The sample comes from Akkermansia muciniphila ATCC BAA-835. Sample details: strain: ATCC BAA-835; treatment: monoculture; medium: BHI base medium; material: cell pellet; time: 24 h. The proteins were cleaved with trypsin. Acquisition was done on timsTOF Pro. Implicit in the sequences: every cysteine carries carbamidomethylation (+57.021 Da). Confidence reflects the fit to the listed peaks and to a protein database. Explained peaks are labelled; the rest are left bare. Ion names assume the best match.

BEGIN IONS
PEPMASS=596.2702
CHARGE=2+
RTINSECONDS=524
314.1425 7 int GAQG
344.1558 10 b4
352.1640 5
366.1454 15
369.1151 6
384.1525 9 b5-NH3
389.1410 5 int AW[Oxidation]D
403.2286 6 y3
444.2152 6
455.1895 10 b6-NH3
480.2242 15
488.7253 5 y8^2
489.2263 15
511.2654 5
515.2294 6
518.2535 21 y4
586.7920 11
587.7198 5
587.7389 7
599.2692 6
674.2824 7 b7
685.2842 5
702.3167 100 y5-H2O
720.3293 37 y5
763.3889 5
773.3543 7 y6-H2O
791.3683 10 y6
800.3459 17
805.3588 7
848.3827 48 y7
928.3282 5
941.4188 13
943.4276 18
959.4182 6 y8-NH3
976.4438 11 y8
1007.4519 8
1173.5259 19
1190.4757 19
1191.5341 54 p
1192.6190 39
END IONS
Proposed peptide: SGAQGAW[Oxidation]DIDR
Chance of being right: 90%
Lower-ranked matches: n/a
Formula: C49H74N16O19
Monoisotopic mass: 1190.5316 Da
Explained intensity: 58%
Bonds covered: 6 of 10
Protein: Uncharacterized protein (Amuc_1127, B2UR68)
Species: Akkermansia muciniphila